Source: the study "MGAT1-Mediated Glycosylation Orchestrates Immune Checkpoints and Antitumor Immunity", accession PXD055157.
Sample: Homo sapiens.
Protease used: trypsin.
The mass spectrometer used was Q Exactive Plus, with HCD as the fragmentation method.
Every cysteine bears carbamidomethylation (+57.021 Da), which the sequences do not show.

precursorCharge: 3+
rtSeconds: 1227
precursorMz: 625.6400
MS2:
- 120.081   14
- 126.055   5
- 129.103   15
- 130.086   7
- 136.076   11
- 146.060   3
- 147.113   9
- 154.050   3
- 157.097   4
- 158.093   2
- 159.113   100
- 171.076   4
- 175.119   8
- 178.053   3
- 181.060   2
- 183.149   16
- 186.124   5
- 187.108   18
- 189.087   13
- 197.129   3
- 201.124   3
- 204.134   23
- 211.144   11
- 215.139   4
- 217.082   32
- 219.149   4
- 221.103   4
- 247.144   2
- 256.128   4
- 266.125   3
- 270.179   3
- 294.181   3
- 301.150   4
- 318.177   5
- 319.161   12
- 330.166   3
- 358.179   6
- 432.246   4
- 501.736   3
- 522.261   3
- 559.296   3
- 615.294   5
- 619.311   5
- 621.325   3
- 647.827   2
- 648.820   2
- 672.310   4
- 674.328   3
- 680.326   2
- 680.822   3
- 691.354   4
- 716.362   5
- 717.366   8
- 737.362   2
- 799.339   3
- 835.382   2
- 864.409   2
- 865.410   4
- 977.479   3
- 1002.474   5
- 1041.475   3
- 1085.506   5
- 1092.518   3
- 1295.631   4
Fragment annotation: 175.119 is y1; 358.179 is b6++; 865.410 is y15-NH3++; 672.310 is y12-NH3++; 680.822 is y12++; 522.261 is y4; 158.093 is y1-NH3
Hits:
- KEEKAEPPQAMNALM(+31.99)R: 15%
- KEEKAEPPQAM(+31.99)NALMR: 15%
Precursor neutral mass: 1873.898 Da